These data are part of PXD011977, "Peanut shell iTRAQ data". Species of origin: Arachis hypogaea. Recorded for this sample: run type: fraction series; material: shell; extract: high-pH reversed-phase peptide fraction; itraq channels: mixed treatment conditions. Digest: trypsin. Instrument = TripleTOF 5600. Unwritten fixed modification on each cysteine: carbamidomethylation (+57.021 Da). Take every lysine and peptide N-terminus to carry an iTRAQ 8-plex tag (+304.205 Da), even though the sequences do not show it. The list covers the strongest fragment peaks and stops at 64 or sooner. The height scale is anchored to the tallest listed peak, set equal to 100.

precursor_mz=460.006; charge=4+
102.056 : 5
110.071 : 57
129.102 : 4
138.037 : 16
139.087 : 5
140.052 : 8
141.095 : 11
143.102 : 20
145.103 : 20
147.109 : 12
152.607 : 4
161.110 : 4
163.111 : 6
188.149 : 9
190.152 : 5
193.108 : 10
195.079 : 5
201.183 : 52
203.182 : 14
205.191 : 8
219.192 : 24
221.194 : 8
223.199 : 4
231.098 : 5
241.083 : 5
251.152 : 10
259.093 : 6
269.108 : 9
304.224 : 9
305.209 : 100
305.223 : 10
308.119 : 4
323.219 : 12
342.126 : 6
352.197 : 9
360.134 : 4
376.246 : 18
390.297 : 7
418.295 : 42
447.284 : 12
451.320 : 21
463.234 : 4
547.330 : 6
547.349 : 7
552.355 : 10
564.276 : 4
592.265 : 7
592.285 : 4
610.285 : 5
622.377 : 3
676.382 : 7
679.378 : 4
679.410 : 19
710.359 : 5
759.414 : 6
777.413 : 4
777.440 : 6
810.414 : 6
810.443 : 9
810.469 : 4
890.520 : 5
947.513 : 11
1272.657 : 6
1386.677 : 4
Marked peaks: 102.056 = Imm-E, 110.071 = Imm-H, 305.209 = cleaved tag, 342.126 = int EET-H2O, 352.197 = int TLH, 360.134 = int EET, 390.297 = a1, 418.295 = b1, 451.320 = y1, 547.349 = b2, 622.377 = y3, 676.382 = b3, 679.410 = y4, 710.359 = y10++, 759.414 = b4-H2O, 777.440 = b4, 810.443 = y5, 890.520 = b5, 947.513 = y6, 1272.657 = b9, 1386.677 = b10
Best match: IEETLHMGGNK - high
PTMs: only the fixed ones; Formula: C65[13C]14H133N21[15N]2O24S; Monoisotopic mass: 1836.0025 Da; Bonds covered: 10 of 10; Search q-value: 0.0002; Protein match: Uncharacterized protein (Ahy_A06g029141, A0A445CSM1); Position in protein: 545-555